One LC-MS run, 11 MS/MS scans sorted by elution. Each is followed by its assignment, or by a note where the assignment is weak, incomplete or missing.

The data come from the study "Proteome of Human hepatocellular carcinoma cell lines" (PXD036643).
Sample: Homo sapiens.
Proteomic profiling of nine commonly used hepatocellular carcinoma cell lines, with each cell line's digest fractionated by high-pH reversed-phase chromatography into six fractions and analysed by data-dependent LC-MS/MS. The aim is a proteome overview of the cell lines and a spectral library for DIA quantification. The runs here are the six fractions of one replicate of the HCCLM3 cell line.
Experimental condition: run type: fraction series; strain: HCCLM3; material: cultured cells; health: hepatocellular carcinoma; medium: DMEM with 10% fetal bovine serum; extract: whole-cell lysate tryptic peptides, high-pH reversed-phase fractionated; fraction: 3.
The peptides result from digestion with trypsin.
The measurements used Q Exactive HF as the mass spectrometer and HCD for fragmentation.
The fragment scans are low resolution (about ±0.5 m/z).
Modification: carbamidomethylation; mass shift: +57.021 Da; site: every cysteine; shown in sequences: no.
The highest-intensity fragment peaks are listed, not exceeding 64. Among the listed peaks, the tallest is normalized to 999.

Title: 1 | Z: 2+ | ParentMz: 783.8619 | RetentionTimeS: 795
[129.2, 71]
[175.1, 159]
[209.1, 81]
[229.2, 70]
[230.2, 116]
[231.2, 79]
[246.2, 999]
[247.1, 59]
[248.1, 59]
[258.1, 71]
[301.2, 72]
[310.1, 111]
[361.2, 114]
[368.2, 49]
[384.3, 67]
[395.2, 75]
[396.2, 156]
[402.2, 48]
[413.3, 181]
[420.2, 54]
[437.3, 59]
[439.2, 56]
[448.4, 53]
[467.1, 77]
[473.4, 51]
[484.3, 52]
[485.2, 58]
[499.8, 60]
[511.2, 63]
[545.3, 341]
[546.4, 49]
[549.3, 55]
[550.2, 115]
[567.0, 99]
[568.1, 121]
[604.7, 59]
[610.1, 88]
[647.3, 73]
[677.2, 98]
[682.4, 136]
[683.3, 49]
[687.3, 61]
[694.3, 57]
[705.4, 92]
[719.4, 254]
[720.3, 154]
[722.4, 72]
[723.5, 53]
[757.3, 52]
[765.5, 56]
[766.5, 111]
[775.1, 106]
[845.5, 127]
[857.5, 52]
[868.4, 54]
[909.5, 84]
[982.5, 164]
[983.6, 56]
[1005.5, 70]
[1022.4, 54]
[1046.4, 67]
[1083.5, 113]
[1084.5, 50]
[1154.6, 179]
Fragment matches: y1 at 175.1, y2-NH3 at 229.2, y2 at 246.2, a2 at 248.1, b2-H2O at 258.1, y3 at 361.2, b3-H2O at 395.2, b3-NH3 at 396.2, b3 at 413.3, b4-NH3 at 467.1, b4 at 484.3, y5 at 545.3, y5 M+1 at 546.4, b5-NH3 at 568.1, y6 at 682.4, y6 M+1 at 683.3, b6-NH3 at 705.4, b6 at 722.4, precursor-H2O++ at 775.1, y7 at 845.5, a7 at 857.5, b7-NH3 at 868.4, y8 at 982.5, y8 M+1 at 983.6, b8-NH3 at 1005.5, b8 at 1022.4, y9 at 1083.5, y9 M+1 at 1084.5, y10 at 1154.6
Rank 1: QFHATHYHPSN[Deamidated]AR
Conf.: 0.98
Modifications: deamidation on N11; Calculated mass: 1565.7124 Da; Precursor mass error: -2.0 ppm; Source protein: Presequence protease, mitochondrial (PITRM1, Q5JRX3); Taxon: Homo sapiens

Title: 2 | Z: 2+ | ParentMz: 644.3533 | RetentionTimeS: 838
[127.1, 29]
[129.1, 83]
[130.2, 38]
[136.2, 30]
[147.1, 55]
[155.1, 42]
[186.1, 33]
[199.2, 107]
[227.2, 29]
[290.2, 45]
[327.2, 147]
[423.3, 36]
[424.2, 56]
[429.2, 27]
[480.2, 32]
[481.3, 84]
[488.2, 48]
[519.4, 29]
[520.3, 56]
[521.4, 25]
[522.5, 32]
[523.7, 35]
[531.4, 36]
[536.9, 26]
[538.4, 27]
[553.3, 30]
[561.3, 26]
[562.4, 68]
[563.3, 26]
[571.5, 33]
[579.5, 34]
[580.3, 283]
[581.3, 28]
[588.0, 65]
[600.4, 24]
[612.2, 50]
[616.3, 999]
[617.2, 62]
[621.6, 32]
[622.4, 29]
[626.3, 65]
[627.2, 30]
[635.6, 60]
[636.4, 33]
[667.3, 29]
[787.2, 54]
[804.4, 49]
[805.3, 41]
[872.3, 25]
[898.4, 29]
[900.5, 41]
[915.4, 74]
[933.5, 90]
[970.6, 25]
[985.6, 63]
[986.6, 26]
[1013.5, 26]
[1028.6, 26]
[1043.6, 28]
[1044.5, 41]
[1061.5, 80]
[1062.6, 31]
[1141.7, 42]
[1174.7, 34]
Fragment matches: y1-H2O at 129.1, y1 at 147.1, a2 at 199.2, b2 at 227.2, a3 at 327.2, y5 at 667.3, y6 at 804.4, b7 at 900.5, y7-H2O at 915.4, y7 at 933.5, b8 at 1013.5, y8-H2O at 1043.6, y8-NH3 at 1044.5, y8 at 1061.5, y8 M+1 at 1062.6, b9 at 1141.7, y9 at 1174.7
Rank 1: ILQEHEQIKK and a sodium ion in place of a proton (+21.982 Da), position not fixed by the fragments
Conf.: 0.90
Source protein: Eukaryotic translation initiation factor 3 subunit A (EIF3A, Q14152); Taxon: Homo sapiens

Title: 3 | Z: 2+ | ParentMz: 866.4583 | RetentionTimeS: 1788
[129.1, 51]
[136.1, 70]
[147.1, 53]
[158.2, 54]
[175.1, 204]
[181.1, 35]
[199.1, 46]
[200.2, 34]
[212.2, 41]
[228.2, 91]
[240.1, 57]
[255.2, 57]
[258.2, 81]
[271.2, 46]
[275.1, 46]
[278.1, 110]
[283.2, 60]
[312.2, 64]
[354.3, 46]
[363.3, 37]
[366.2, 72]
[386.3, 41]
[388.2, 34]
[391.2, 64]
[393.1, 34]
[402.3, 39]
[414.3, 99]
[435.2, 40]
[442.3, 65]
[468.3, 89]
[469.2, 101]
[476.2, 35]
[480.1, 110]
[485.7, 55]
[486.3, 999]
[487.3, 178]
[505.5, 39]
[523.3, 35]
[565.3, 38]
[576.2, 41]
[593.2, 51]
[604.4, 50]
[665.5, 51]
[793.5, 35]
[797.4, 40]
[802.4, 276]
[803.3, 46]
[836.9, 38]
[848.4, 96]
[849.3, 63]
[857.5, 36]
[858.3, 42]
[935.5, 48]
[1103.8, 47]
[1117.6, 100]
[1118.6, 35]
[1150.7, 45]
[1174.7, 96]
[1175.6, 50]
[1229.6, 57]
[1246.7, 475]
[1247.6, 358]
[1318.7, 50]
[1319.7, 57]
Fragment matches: y1-NH3 at 158.2, y1 at 175.1, b2-H2O at 240.1, b2 at 258.2, y2-NH3 at 271.2, a3 at 386.3, b3 at 414.3, y4-H2O or b9++ at 468.3, y4 at 486.3, y4 M+1 at 487.3, b5-NH3 at 565.3, b7 at 793.5, y7 at 797.4, y15++ at 802.4, precursor-H2O++ at 857.5, b9 at 935.5, y11 at 1150.7, b12-NH3 at 1229.6, b12 at 1246.7, b12 M+1 at 1247.6, y13 at 1318.7
Rank 1: EQRPAPNAAPVDPTLR
Conf.: 0.99
Modifications: none; Calculated mass: 1730.9064 Da; Precursor mass error: -2.5 ppm; Source protein: Parafibromin (CDC73, Q6P1J9); Taxon: Homo sapiens

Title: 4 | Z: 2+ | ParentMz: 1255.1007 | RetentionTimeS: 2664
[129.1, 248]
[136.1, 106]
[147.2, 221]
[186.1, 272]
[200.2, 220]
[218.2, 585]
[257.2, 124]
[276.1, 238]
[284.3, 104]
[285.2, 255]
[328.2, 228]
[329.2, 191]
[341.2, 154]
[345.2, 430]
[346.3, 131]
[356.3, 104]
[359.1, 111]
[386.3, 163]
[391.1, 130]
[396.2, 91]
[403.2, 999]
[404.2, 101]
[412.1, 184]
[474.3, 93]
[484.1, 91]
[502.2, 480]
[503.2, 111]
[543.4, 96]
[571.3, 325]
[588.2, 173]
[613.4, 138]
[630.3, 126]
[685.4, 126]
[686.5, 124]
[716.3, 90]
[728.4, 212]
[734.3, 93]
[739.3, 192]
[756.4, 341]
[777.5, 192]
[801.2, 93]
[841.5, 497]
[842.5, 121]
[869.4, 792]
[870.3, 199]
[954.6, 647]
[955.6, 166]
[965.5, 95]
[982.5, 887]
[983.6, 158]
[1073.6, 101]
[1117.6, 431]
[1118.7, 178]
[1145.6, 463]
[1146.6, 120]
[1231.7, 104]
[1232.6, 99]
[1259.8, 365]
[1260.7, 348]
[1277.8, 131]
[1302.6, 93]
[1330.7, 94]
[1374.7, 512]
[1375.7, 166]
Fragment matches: y1-H2O at 129.1, imm. Y at 136.1, y1 at 147.2, y2-H2O at 200.2, y2 at 218.2, y3-H2O or b3-NH3 at 328.2, b3 at 345.2, y4-NH3 at 386.3, y4 at 403.2, y4 M+1 at 404.2, y5 at 502.2, y5 M+1 at 503.2, a5 at 543.4, b5 at 571.3, y6-NH3 at 613.4, y6 at 630.3, b6 at 685.4, a7 at 728.4, b7-NH3 at 739.3, b7 at 756.4, y7 at 777.5, a8 at 841.5, b8 at 869.4, b8 M+1 at 870.3, a9 at 954.6, b9-NH3 at 965.5, b9 at 982.5, b9 M+1 at 983.6, a10 at 1117.6, b10 at 1145.6, b10 M+1 at 1146.6, b12 at 1374.7, b12 M+1 at 1375.7
Rank 1: TSRPENAIIYN[Deamidated]NNEDFQVGQAK
Conf.: 0.50
Next best: TSRPENAIIYNN[Deamidated]NEDFQVGQAK (prob. 0.35); other (prob. 0.15)
Source protein: Transketolase (TKT, P29401); Taxon: Homo sapiens

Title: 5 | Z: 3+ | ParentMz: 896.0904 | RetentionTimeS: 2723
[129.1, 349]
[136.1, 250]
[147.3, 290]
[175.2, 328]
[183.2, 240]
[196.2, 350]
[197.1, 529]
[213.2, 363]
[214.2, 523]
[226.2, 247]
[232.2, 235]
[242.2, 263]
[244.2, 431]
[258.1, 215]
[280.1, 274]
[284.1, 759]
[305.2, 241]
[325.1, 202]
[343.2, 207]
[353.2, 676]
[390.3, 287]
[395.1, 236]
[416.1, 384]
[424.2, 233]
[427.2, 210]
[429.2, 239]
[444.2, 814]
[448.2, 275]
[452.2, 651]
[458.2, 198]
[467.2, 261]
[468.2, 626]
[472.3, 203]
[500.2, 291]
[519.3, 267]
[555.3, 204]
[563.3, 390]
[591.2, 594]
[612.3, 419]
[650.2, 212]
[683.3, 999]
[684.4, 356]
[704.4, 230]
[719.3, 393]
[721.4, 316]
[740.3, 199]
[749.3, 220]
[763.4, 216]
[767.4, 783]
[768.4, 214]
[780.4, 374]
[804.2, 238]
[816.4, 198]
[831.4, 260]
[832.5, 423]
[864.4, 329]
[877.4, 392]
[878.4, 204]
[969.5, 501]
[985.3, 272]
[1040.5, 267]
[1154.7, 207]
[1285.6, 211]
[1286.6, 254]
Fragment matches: y1-H2O at 129.1, y1 at 147.3, a2 at 214.2, b2 at 242.2, b3-NH3 at 353.2, y3 at 390.3, b4-H2O at 467.2, y12+++ at 472.3, y4 at 519.3, y6 at 719.3, y7 at 832.5, y8 at 969.5, y17++ at 985.3, y9 at 1040.5, y10 at 1154.7, y11 at 1285.6
Rank 1: QIQDMTPLSEQEMNAHLAEESRK at M+1
Conf.: 0.99
Modifications: none; Calculated mass: 2684.2534 Da; Source protein: Plexin-D1 (PLXND1, Q9Y4D7); Taxon: Homo sapiens

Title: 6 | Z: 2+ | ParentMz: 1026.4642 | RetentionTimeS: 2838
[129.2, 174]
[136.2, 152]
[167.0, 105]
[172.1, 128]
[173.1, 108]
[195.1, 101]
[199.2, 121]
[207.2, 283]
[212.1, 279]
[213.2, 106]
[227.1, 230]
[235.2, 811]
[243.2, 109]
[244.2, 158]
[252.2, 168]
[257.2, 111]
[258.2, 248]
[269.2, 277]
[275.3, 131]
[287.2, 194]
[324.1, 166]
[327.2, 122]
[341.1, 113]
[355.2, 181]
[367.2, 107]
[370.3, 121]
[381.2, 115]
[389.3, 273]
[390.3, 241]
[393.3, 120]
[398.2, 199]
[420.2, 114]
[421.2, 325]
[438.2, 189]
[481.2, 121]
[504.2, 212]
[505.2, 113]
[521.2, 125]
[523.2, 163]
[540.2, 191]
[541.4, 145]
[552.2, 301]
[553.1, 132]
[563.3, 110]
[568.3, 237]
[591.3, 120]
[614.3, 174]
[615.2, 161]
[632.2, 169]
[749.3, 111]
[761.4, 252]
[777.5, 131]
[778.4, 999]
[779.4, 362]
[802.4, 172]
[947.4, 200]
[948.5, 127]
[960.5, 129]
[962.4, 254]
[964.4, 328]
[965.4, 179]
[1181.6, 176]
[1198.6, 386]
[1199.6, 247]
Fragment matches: y1-H2O at 129.2, imm. Y at 136.2, y2-H2O at 257.2, y2-NH3 at 258.2, b3-H2O at 269.2, y2 at 275.3, b3 at 287.2, b4-NH3 at 367.2, y3 at 389.3, b5-NH3 at 481.2, y4 at 552.2, y4 M+1 at 553.1, y6-NH3 at 761.4, y6 at 778.4, y6 M+1 at 779.4, y7-NH3 at 947.4, y7-NH3 M+1 at 948.5, y7 at 964.4, y7 M+1 at 965.4, y9-NH3 at 1181.6, y9 at 1198.6, y9 M+1 at 1199.6
Rank 1: N[Deamidated]GNPNGEGLPHWPEYNQK
Conf.: 0.80
Next best: NGN[Deamidated]PNGEGLPHWPEYNQK (prob. 0.15)
Source protein: Liver carboxylesterase 1 (CES1, P23141); Taxon: Homo sapiens

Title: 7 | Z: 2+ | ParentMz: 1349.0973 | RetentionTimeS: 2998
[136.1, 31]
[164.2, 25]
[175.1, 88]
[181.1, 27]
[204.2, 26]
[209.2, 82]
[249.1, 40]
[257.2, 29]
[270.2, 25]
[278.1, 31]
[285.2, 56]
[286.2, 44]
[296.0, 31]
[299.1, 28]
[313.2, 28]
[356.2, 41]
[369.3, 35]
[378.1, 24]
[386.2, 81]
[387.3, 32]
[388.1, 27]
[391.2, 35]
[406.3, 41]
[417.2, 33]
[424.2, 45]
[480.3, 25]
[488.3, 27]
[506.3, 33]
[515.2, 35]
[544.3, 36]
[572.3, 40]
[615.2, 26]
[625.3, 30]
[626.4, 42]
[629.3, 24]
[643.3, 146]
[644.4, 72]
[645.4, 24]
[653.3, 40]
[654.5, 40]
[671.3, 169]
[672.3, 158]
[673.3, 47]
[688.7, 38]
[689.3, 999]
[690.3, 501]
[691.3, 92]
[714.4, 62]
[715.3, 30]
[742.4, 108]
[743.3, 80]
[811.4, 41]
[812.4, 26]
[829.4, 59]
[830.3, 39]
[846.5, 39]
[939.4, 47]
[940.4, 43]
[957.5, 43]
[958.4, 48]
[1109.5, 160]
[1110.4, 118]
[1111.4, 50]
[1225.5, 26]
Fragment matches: y1 at 175.1, b4-H2O at 369.3, b4 at 387.3, y3 at 391.2, y4-NH3 at 488.3, a5 at 506.3, a6 at 643.3, b6-H2O at 653.3, b6 at 671.3, y6 at 689.3, y6 M+1 at 690.3, a7 at 714.4, b7 at 742.4, b8-H2O at 811.4, b8 at 829.4, b8 M+1 at 830.3, b9-H2O at 939.4, b9 at 957.5, y10 at 1109.5, y10 M+1 at 1110.4
Rank 1: VGETFHASQPSMTVDGFTDPSNSER at M+1
Conf.: 0.85
Next best: other (prob. 0.15)
Modifications: none; Calculated mass: 2695.1820 Da; Source protein: Mothers against decapentaplegic homolog 3 (SMAD3, P84022); Taxon: Homo sapiens

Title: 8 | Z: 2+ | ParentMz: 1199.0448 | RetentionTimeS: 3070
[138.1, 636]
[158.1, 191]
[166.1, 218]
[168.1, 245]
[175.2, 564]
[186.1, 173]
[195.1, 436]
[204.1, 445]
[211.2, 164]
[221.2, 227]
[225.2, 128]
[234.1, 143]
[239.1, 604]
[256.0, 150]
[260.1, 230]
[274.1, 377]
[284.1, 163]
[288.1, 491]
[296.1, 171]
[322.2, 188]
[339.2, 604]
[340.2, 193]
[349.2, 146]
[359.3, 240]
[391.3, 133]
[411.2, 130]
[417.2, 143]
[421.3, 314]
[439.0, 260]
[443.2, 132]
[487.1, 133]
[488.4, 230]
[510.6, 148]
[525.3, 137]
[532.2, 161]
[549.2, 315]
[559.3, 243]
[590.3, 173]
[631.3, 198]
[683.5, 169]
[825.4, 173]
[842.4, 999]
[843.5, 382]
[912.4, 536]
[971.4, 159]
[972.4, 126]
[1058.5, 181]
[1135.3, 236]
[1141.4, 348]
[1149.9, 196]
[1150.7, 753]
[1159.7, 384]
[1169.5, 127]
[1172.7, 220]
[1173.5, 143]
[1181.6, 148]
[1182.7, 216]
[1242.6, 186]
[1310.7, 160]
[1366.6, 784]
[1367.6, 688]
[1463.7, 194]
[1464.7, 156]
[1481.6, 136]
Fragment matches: y1-NH3 at 158.1, y1 at 175.2, a2 at 211.2, b2-H2O at 221.2, b2 at 239.1, y2 at 288.1, b3-H2O at 322.2, b3 at 340.2, a4 at 411.2, y3 at 417.2, b4-H2O at 421.3, y4 at 488.4, y5 at 559.3, y7-NH3 at 825.4, y7 at 842.4, y7 M+1 at 843.5, y8 at 971.4, y8 M+1 at 972.4, y9 at 1058.5, y10 at 1172.7, y10 M+1 at 1173.5, y12 at 1366.6, y12 M+1 at 1367.6, y13-H2O at 1463.7, y13-H2O M+1 at 1464.7, y13 at 1481.6
Rank 1: HTTVFDNTN[Deamidated]GHNSEPWAAELR
Conf.: 0.50
Next best: HTTVFDNTNGHN[Deamidated]SEPWAAELR (prob. 0.40)
Source protein: Melanotransferrin (MELTF, P08582); Taxon: Homo sapiens

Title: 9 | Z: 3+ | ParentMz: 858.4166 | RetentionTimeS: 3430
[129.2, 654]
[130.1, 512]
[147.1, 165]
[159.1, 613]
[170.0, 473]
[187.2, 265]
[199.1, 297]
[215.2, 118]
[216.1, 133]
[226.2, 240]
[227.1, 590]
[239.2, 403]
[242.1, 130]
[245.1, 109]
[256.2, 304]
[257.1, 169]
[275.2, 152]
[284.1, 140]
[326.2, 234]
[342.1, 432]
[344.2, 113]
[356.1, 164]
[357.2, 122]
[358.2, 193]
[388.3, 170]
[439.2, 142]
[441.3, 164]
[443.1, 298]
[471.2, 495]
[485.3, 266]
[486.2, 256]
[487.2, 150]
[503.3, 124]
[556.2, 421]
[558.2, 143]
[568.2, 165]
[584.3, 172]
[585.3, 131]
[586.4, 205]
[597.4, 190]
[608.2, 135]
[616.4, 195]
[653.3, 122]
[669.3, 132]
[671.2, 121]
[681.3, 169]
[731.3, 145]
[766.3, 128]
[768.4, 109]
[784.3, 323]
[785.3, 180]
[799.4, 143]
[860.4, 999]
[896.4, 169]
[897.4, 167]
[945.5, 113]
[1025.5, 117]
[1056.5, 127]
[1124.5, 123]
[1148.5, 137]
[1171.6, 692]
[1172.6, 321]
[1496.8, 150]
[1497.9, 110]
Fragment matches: y1-H2O at 129.2, y1 at 147.1, y2-H2O at 226.2, b2-H2O or y2-NH3 at 227.1, b2 at 245.1, b3 at 342.1, y10++ at 471.2, y15++ at 671.2, b17++ at 731.3, a9 at 768.4
Rank 1: EDPAAPGTGGPPANGN[Deamidated]GNGGGKGKQAAPK
Conf.: 0.15
Next best: WRWSDWFTSQLPQAEASPGPVK (prob. 0.10); EDPAAPGTGGPPAN[Deamidated]GNGNGGGKGKQAAPK (prob. 0.05); other (prob. 0.70)

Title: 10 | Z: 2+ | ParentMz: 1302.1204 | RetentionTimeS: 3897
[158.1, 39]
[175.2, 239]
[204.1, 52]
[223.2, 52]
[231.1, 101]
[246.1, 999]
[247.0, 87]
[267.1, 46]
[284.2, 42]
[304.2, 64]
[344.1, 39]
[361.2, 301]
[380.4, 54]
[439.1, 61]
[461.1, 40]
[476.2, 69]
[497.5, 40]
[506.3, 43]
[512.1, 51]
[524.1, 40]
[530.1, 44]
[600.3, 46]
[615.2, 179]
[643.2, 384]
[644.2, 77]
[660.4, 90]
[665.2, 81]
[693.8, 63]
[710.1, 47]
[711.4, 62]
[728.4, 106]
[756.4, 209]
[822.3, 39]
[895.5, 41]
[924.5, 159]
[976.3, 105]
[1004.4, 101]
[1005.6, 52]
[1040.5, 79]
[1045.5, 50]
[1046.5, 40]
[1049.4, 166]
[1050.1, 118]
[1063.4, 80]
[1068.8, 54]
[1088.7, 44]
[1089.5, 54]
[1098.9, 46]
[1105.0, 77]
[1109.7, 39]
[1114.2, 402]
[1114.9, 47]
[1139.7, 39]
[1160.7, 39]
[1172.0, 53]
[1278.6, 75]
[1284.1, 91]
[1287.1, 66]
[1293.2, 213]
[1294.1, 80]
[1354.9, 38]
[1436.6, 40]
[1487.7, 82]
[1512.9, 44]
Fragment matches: y1-NH3 at 158.1, y1 at 175.2, y2 at 246.1, y3-NH3 at 344.1, y3 at 361.2, y4 at 476.2, b4 at 506.3, a5 at 615.2, b5 at 643.2, b5 M+1 at 644.2, y6 at 660.4, a6 at 728.4, b6 at 756.4, y17++ at 924.5, a8 at 976.3, b8 at 1004.4, b8 M+1 at 1005.6, y10 at 1040.5, y19++ at 1049.4, a9 at 1063.4, y20++ at 1114.2, y11 at 1139.7, a10 at 1160.7, precursor-H2O++ at 1293.2, y14 at 1512.9
Rank 1: FNDEHIPESPYLVPVIAPSDDAR, carrying a sodium ion in place of a proton (+21.982 Da) at an undetermined site
Conf.: 0.90
Source protein: Filamin-B (FLNB, O75369); Taxon: Homo sapiens

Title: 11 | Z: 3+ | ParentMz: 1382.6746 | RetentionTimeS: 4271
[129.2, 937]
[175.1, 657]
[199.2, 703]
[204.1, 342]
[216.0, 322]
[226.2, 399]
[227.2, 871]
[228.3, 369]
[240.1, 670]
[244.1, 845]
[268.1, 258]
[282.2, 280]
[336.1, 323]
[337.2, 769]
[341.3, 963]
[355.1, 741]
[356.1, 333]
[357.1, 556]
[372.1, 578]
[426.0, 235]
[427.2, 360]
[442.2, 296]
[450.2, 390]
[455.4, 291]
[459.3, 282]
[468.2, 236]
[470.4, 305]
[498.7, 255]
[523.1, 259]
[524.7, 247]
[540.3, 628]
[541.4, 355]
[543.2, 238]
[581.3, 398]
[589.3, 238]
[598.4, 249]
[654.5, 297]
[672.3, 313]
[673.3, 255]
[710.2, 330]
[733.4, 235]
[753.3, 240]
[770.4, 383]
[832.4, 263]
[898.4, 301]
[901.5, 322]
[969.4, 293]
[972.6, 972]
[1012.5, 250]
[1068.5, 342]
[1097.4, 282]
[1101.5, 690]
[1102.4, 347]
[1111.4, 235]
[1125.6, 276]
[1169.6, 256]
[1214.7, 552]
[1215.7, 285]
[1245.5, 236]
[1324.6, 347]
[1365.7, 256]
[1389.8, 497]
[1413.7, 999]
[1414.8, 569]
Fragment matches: y1 at 175.1, a2 at 199.2, b2 at 227.2, b3 at 341.3, y3 at 427.2, b4 at 470.4, y4 at 540.3, b5 at 598.4, y6-NH3 at 753.3, y6 at 770.4, b16++ at 898.4, y7 at 901.5, y8 at 972.6, b9 at 1012.5, y9 at 1101.5, y9 M+1 at 1102.4, y10 at 1214.7, y10 M+1 at 1215.7, b35+++ or y11-H2O at 1324.6, y24++ at 1389.8, y12 at 1413.7, y12 M+1 at 1414.8
Rank 1: ILNEKPTTDEPEKAVEDINEHITDAQLEAMTELHDR at M+1
Conf.: 0.90
Modifications: none; Calculated mass: 4143.9906 Da; Source protein: STE20-like serine/threonine-protein kinase (SLK, Q9H2G2); Taxon: Homo sapiens